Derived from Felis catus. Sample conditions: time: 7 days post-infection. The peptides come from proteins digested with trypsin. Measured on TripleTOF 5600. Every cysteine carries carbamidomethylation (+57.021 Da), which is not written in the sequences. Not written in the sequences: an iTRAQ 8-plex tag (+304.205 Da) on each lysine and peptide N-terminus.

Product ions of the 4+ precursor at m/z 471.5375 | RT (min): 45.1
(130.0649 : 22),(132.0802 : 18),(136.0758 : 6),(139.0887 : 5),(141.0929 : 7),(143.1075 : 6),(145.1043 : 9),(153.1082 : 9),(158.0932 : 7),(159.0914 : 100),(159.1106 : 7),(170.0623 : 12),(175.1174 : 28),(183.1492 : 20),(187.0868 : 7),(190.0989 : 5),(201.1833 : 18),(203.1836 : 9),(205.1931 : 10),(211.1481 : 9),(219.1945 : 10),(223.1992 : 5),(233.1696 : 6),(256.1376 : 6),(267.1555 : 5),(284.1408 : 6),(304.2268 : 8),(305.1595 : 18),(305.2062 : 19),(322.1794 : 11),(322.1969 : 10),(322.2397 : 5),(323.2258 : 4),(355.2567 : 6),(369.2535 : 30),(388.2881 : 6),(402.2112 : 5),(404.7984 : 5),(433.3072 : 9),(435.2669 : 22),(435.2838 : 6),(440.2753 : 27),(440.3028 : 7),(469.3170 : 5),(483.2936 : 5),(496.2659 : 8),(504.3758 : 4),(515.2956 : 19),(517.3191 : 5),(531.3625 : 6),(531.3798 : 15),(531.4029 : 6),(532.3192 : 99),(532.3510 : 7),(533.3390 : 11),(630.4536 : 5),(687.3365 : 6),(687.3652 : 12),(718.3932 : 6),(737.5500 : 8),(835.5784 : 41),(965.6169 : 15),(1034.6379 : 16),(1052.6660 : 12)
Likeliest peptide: KVESLWPIFR [99%]
Error: -4.3 ppm
Share of listed intensity explained: 43%
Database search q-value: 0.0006
Organism: Felis catus
Neutral mass: 1882.121 Da
Order not shown by the fragments: V2-E3, S4-L5
Annotated peaks:
158.0932 → y1-NH3
159.0914 → imm. W
175.1174 → y1
305.1595 → y2-NH3
322.1794 → y2
369.2535 → b1 2+
435.2669 → y3
515.2956 → y4-NH3
532.3192 → y4
718.3932 → y5
965.6169 → b3
1034.6379 → b4-H2O